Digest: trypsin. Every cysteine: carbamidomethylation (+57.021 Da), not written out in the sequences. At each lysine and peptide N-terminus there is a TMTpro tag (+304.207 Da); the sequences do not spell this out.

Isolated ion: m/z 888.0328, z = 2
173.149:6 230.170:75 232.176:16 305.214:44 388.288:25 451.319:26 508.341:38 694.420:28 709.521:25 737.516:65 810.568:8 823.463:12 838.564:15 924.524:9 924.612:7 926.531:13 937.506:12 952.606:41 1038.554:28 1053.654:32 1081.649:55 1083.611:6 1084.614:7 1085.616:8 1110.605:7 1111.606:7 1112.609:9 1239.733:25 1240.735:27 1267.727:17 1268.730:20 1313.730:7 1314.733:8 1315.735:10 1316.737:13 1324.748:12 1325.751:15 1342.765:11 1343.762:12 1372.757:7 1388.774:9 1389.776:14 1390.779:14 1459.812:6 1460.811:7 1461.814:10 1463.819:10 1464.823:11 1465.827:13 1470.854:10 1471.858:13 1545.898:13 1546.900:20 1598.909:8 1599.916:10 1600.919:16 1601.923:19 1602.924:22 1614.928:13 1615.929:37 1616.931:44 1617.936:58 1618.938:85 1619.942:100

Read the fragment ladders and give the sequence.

The precursor is at m/z 888.0328, its charge is 2+, and its neutral mass is 1774.051 Da.

y ladder (C-terminus first), start = water + proton (19.018):
y1 451.319: +432.301 = K(+304.21)
y2 508.341: +57.022 = G
y3 694.420: +186.079 = W
y4 823.463: +129.043 = E
y5 937.506: +114.043 = N
y6 1038.554: +101.048 = T
Mass difference, last y ion to MH+: 736.50 = K(+304.21) with the terminal +304.21

Stepping through the b ions from the N-terminus, beginning from a proton (1.007):
b1 737.516: +736.509 = K(+304.21) with the terminal +304.21
b2 838.564: +101.048 = T
b3 952.606: +114.042 = N
b4 1081.649: +129.043 = E
b5 1267.727: +186.078 = W
b6 1324.748: +57.021 = G
Remaining mass between the last b ion and MH+ - H2O: 432.30 = K(+304.21)

Peptide: KTNEWGK | calculated mass: 1774.056 Da.

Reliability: 99%
Assignments: 305.214 [tag ion], 451.319 [y1], 508.341 [y2], 694.420 [y3], 709.521 [a1], 737.516 [b1], 810.568 [a2], 823.463 [y4], 838.564 [b2], 924.612 [a3], 937.506 [y5], 952.606 [b3], 1038.554 [y6], 1053.654 [a4], 1081.649 [b4], 1239.733 [a5], 1240.735 [a5 M+1], 1267.727 [b5], 1268.730 [b5 M+1], 1324.748 [b6], 1325.751 [b6 M+1]